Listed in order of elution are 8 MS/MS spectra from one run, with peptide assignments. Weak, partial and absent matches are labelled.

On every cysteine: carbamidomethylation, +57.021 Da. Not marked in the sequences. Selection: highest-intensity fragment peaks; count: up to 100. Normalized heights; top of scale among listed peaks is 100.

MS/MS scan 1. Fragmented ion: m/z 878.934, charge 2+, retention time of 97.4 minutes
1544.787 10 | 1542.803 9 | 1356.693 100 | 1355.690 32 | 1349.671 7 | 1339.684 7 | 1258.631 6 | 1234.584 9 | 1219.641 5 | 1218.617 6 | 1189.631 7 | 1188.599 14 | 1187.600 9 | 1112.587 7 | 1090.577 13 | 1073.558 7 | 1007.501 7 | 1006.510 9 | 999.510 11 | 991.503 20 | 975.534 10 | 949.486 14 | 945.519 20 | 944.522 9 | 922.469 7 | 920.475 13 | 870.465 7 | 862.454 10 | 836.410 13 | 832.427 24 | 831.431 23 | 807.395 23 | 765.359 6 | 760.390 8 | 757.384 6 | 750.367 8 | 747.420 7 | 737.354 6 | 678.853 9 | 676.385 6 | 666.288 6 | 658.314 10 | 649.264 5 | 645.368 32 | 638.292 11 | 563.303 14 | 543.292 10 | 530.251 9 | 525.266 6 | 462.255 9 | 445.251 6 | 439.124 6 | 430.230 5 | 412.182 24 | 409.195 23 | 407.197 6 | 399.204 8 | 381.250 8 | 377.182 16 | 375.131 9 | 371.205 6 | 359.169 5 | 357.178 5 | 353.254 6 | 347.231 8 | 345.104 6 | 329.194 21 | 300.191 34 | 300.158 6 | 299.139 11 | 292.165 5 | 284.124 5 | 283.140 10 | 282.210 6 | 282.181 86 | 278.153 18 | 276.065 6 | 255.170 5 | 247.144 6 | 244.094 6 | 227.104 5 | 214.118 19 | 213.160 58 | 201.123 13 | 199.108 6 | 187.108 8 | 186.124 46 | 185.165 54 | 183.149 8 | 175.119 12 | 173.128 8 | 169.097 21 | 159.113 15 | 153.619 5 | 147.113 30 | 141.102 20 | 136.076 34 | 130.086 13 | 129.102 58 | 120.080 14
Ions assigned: 129.102 (y1-H2O) | 130.086 (y1-NH3) | 136.076 (imm(Y)) | 147.113 (y1) | 278.153 (y2) | 292.165 (b2) | 407.197 (b3) | 409.195 (y3) | 638.292 (a5) | 649.264 (b5-NH3) | 666.288 (b5) | 750.367 (y6) | 765.359 (b6) | 807.395 (y7) | 836.410 (b7) | 920.475 (y8) | 949.486 (b8) | 991.503 (y9) | 1006.510 (b9) | 1073.558 (y10-NH3) | 1090.577 (y10) | 1189.631 (y11) | 1234.584 (b11) | 1349.671 (y12)
Call: KYDCVVAIGPMIMMK selected as M+1 - 99%
Mods: only the fixed ones | Share of listed intensity explained: 25% | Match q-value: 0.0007

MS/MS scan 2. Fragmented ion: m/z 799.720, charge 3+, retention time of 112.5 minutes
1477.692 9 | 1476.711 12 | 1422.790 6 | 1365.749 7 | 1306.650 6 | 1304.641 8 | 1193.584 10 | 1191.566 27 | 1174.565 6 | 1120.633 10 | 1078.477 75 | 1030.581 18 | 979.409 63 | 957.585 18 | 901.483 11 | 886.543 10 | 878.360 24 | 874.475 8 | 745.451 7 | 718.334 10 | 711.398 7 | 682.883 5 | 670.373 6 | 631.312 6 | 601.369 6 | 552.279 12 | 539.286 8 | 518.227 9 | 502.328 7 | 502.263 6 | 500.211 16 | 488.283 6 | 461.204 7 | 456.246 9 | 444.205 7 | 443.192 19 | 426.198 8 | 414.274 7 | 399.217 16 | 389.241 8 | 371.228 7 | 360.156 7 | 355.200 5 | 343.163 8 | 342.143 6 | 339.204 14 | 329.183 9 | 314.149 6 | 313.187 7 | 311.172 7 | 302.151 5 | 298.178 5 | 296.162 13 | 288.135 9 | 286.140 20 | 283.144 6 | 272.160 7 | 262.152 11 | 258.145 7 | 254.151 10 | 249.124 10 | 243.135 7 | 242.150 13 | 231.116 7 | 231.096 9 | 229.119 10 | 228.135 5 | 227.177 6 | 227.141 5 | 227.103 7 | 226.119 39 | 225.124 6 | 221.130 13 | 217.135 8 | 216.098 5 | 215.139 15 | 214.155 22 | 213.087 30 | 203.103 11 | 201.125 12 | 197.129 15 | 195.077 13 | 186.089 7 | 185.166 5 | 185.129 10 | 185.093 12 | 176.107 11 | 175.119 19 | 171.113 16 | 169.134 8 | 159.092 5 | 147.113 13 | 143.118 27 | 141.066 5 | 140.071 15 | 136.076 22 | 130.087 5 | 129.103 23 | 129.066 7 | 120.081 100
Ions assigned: 120.081 (imm(F)) | 175.119 (y1) | 203.103 (a2) | 213.087 (b2-H2O) | 228.135 (int(GIG)) | 231.096 (b2) | 254.151 (int(TGL-H2O)) | 262.152 (y2) | 272.160 (int(TGL)) | 286.140 (int(IGD)) | 329.183 (int(GLTG)) | 343.163 (int(GIGD)) | 360.156 (b3-H2O) | 399.217 (y3) | 461.204 (b4-H2O) | 518.227 (b5-H2O) | 631.312 (b6-H2O) | 718.334 (y6) | 878.360 (y7) | 979.409 (y8) | 1078.477 (y9) | 1191.566 (y10) | 1304.641 (y11) | 1476.711 (y13)
Call: ETFTGLTGIGDLIVTCTSMHSR selected as M+1 - 99%
Mods: only the fixed ones | Share of listed intensity explained: 40% | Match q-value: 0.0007

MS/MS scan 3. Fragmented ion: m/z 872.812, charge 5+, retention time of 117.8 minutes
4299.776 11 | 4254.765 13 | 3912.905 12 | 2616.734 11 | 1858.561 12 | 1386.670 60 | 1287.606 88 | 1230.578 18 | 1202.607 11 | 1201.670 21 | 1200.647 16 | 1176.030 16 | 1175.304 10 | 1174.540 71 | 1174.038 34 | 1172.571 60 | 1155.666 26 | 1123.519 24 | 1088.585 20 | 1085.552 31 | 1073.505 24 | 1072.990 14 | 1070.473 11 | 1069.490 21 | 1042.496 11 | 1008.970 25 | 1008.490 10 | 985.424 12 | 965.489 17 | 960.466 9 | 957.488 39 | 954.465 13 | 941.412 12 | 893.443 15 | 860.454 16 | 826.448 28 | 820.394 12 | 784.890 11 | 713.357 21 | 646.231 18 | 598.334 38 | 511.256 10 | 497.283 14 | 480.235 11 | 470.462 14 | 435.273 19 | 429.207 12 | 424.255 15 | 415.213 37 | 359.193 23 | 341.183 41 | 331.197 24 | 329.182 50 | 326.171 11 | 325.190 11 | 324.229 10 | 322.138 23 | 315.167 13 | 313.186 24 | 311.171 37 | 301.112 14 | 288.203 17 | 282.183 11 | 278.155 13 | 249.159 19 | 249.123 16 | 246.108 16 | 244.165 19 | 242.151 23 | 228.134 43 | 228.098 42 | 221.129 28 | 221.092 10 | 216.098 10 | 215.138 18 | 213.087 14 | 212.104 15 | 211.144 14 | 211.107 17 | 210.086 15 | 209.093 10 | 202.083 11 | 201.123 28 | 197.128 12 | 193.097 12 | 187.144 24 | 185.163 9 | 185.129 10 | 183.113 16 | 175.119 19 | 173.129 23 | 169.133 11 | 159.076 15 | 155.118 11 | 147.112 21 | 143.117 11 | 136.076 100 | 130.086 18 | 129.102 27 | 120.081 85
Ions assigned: 120.081 (imm(F)) | 129.102 (y1-H2O) | 130.086 (y1-NH3) | 136.076 (imm(Y)) | 147.112 (y1) | 211.107 (b2-NH3) | 228.134 (b2) | 242.151 (int(AGL)) | 278.155 (y2) | 311.171 (b3-H2O) | 313.186 (int(AAGL)) | 322.138 (int(TGY)) | 329.182 (b3) | 415.213 (y3) | 424.255 (b4-H2O) | 941.412 (b9-H2O) | 1069.490 (b10-H2O) | 1070.473 (b10-NH3)
Call: INTLN(deam)GSEEQVQTFTGYITTEDDFAAGLKEDSAHM(ox)IHMK selected as M+1 - 35%; else INTLNGSEEQVQTFTGYITTEDDFAAGLKEDSAHM(ox)IHMK selected as M+2 - 20%; else other - 45%
Either deamidation, or the instrument picked a heavier isotope.

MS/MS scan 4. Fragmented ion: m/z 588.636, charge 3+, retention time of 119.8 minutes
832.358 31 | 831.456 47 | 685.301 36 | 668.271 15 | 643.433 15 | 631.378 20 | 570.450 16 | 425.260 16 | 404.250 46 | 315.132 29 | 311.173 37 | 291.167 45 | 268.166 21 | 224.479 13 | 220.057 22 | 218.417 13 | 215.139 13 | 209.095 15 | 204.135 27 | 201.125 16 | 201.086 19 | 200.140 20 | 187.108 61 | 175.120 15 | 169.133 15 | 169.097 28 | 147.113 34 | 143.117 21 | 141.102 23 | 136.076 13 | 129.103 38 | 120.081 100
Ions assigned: 120.081 (imm(F)) | 129.103 (y1-H2O) | 147.113 (y1) | 187.108 (y2-NH3) | 201.086 (int(AE)) | 201.125 (int(LS)) | 204.135 (y2) | 291.167 (y3) | 311.173 (int(PVN)) | 315.132 (int(AEN)) | 404.250 (y4) | 631.378 (y6) | 668.271 (b7-NH3) | 685.301 (b7) | 831.456 (y8) | 832.358 (b8)
Call: DPVNMAGFVAENILSGK selected as M+2 - 99%
Mods: none | Share of listed intensity explained: 68% | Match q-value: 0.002

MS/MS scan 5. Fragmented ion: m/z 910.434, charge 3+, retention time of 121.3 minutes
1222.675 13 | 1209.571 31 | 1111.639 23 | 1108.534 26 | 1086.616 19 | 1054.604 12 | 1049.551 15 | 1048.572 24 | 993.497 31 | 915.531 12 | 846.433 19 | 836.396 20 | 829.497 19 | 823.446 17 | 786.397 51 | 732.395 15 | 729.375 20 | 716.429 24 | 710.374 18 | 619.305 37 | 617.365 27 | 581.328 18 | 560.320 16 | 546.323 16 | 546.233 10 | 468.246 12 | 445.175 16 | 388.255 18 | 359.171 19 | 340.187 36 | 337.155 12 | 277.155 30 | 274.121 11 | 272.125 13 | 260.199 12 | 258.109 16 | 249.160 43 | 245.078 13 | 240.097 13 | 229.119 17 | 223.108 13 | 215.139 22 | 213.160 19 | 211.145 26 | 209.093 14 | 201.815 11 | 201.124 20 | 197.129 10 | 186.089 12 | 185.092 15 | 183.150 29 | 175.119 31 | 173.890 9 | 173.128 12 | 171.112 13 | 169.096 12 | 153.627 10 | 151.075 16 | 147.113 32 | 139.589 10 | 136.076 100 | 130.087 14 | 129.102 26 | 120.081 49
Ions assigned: 120.081 (imm(F)) | 136.076 (imm(Y)) | 175.119 (y1) | 215.139 (a2) | 240.097 (int(EGA-H2O)) | 258.109 (int(EGA)) | 340.187 (b3) | 445.175 (int(PSME)) | 468.246 (int(PLEGA)) | 581.328 (int(PLEGAL)) | 619.305 (y5) | 710.374 (b7) | 732.395 (y6) | 823.446 (b8) | 846.433 (y7) | 993.497 (y8) | 1108.534 (y9) | 1209.571 (y10)
Call: ELPLEGALPSMESYTDFNISEVER selected as M+3 - 90%
Mods: none | Share of listed intensity explained: 38% | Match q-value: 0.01

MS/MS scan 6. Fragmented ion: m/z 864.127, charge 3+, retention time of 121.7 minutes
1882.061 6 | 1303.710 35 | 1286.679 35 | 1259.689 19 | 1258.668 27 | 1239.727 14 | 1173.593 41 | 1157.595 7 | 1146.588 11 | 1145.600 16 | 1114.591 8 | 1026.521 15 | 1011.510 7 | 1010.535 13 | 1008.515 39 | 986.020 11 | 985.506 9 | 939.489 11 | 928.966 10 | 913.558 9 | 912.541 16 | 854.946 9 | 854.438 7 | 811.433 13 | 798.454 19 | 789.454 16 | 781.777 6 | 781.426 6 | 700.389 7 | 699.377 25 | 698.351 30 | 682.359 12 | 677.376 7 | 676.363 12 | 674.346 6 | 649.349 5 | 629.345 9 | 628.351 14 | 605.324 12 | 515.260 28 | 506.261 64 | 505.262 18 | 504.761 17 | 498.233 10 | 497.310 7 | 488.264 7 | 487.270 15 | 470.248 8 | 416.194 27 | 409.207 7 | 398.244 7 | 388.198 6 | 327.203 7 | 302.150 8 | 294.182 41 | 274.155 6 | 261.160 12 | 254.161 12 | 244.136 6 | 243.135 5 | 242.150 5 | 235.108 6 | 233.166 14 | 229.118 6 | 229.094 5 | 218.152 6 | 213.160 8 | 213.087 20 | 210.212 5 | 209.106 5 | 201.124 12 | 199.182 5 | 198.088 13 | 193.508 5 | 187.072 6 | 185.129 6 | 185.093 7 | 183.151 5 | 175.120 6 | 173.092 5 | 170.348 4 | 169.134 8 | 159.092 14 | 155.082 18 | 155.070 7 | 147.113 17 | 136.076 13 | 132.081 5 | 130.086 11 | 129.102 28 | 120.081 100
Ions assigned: 120.081 (imm(F)) | 129.102 (y1-H2O) | 130.086 (y1-NH3) | 147.113 (y1) | 155.082 (int(PG)) | 185.093 (int(PD-CO)) | 185.129 (int(IA)) | 201.124 (int(TV)) | 213.087 (int(PD)) | 213.160 (int(VI)) | 229.118 (int(VE)) | 233.166 (int(FI-CO)) | 235.108 (int(SF)) | 242.150 (int(LQ)) | 254.161 (b2) | 261.160 (int(FI)) | 294.182 (y2) | 302.150 (int(PGF)) | 327.203 (int(NVI)) | 409.207 (y3) | 416.194 (int(PGFN)) | 470.248 (b8 2+) | 504.761 (b9-H2O 2+) | 505.262 (b9-H2O 2+ isotope) | 506.261 (y4) | 515.260 (int(PGFNV)) | 605.324 (y5) | 676.363 (y6) | 698.351 (b6) | 700.389 (y13-NH3 2+) | 789.454 (y7) | 811.433 (b7) | 939.489 (b8) | 1008.515 (b9-H2O) | 1026.521 (b9) | 1145.600 (a10) | 1173.593 (b10) | 1286.679 (b11) | 1303.710 (y12)
Call: RPTVEDLQSFIPGFNVIAVPDFK selected as M+1 - 99%
Mods: none | Share of listed intensity explained: 62% | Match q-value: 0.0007

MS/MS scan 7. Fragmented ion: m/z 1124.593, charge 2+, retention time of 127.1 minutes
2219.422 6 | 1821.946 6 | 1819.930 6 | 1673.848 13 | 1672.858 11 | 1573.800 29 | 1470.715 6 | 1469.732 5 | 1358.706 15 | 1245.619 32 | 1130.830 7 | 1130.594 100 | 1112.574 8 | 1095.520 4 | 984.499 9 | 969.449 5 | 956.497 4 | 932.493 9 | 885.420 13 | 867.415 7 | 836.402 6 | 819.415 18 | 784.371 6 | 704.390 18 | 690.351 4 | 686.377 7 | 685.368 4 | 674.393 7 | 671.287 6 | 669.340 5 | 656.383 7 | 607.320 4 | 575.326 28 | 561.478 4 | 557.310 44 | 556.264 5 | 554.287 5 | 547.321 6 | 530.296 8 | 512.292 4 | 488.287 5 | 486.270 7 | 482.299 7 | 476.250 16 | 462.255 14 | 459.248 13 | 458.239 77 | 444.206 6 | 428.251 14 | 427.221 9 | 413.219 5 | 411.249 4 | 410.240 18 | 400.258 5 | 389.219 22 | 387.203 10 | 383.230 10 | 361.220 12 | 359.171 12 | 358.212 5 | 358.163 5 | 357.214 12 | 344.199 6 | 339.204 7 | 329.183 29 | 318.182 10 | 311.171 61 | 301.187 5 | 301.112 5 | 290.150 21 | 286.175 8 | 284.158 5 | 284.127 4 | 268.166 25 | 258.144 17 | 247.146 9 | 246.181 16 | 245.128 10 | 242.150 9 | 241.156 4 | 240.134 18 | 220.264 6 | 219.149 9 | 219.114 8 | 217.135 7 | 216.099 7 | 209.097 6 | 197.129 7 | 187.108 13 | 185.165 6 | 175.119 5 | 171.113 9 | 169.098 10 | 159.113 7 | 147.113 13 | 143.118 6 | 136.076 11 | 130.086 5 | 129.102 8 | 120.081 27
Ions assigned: 120.081 (imm(F)) | 129.102 (y1-H2O) | 130.086 (y1-NH3) | 143.118 (int(VA-CO)) | 147.113 (y1) | 159.113 (a2) | 169.098 (b2-H2O) | 171.113 (int(VA)) | 187.108 (b2) | 216.099 (int(SQ)) | 219.114 (int(AF)) | 219.149 (int(FV-CO)) | 240.134 (int(SVA-H2O)) | 242.150 (int(QL)) | 246.181 (y2) | 247.146 (int(FV)) | 258.144 (int(SVA)) | 268.166 (b3-H2O) | 286.175 (b3) | 290.150 (int(AAF)) | 311.171 (int(SQL-H2O)) | 318.182 (int(AFV)) | 329.183 (int(SQL)) | 339.204 (b4-H2O) | 357.214 (b4) | 358.163 (int(LDE)) | 389.219 (int(VAAF)) | 400.258 (a5) | 410.240 (b5-H2O) | 427.221 (int(LDPT)) | 428.251 (b5) | 444.206 (int(SQLD)) | 462.255 (y4) | 547.321 (a6) | 556.264 (int(PTLDE)) | 557.310 (b6-H2O) | 575.326 (b6) | 656.383 (b7-H2O) | 674.393 (b7) | 686.377 (y6-H2O) | 704.390 (y6) | 819.415 (y7) | 932.493 (y8) | 1112.574 (y10-H2O) | 1130.594 (y10) | 1245.619 (y11) | 1358.706 (y12) | 1469.732 (y13-NH3) | 1573.800 (y14) | 1672.858 (b16) | 1673.848 (b16 isotope) | 1819.930 (y16)
Call: VSVAAFVSQLDPTLDELTDVK selected as M+1 - 99%
Mods: none | Share of listed intensity explained: 68% | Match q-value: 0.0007

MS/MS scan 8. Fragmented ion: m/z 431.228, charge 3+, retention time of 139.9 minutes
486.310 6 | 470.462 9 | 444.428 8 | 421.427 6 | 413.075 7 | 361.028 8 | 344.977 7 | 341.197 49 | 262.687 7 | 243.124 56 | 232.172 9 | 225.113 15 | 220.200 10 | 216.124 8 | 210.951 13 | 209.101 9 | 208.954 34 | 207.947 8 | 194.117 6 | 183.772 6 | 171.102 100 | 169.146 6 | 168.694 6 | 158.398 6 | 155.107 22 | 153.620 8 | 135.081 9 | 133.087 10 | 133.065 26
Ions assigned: none made
Call: no confident match

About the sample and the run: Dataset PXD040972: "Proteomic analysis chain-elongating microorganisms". A chain-elongating enrichment culture dominated by Clostridium kluyveri was grown in batch bioreactors with ethanol as the only substrate (or with added acetate or butyrate) to test whether the catabolic stoichiometry shifts, for example to direct ethanol-to-hexanoate conversion. Whole-cell shotgun proteomics compared biomass from the inoculum with samples taken at the start of later metabolic phases of the ethanol-only batch, each injected in technical replicate. Sample details: organism: Clostridium kluyveri-dominated enrichment culture; material: cell pellet; medium: mineral medium. Proteolytic enzyme: trypsin. Instrument = Q Exactive; fragmentation = HCD.